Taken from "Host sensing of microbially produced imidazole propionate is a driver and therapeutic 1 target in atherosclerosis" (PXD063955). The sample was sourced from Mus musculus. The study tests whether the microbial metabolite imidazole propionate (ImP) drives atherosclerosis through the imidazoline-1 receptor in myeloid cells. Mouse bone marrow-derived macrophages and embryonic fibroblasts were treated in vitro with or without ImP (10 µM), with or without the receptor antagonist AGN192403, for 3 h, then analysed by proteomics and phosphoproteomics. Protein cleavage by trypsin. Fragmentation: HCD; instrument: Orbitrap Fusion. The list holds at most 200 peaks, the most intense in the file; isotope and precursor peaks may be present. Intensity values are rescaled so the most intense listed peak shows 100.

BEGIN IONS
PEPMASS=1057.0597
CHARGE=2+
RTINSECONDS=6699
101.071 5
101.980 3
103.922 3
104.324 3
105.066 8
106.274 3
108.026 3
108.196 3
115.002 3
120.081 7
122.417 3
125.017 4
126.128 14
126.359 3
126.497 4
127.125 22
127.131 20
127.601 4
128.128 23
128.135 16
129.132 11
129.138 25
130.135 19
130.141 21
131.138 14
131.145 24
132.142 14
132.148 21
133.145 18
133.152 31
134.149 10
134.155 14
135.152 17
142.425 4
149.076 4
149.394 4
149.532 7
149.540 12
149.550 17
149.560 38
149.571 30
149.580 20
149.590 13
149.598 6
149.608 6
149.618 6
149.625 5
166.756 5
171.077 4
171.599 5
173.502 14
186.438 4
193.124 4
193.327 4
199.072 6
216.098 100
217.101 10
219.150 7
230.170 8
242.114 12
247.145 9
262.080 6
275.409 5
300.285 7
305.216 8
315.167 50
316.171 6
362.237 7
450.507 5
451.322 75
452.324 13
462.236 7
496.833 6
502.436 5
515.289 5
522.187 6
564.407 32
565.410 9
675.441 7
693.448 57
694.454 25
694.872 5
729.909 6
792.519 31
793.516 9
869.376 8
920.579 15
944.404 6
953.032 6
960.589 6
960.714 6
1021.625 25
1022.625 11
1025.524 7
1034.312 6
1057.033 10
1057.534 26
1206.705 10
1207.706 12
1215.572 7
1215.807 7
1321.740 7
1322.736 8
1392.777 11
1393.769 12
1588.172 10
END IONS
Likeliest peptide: SQVFSTAADGQTQVEIK[TMTpro]
Certainty: 0.99
Mods: a TMTpro tag on K17
Elemental formula: C85[13C]7H150N22[15N]2O32
Precursor error: +1.2 ppm
Share of listed intensity explained: 67%
Bonds covered: 12 of 16
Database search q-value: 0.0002
Organism: Mus musculus
Stretches of unproven order: S1-Q2, S5-A7, G10-Q11
What each peak is: {"101.071": "immonium Q", "120.081": "immonium F", "126.128": "tag reporter", "127.125": "tag reporter", "127.131": "tag reporter", "128.128": "tag reporter", "128.135": "tag reporter", "129.132": "tag reporter", "129.138": "tag reporter", "130.135": "tag reporter", "130.141": "tag reporter", "131.138": "tag reporter", "131.145": "tag reporter", "132.142": "tag reporter", "132.148": "tag reporter", "133.145": "tag reporter", "133.152": "tag reporter", "134.149": "tag reporter", "134.155": "tag reporter", "135.152": "tag reporter", "199.072": "b2-NH3+", "216.098": "b2+", "217.101": "b2+ iso1", "219.150": "internal-VF-CO", "247.145": "internal-VF", "305.216": "intact tag", "315.167": "b3+", "316.171": "b3+ iso1", "451.322": "y1+", "452.324": "y1+ iso1", "462.236": "b4+", "564.407": "y2+", "565.410": "y2+ iso1", "675.441": "y3-H2O+", "693.448": "y3+", "694.454": "y3+ iso1", "792.519": "y4+", "793.516": "y4+ iso1", "920.579": "y5+", "1021.625": "y6+", "1022.625": "y6+ iso1", "1206.705": "y8+", "1207.706": "y8+ iso1", "1321.740": "y9+", "1322.736": "y9+ iso1", "1392.777": "y10+", "1393.769": "y10+ iso1"}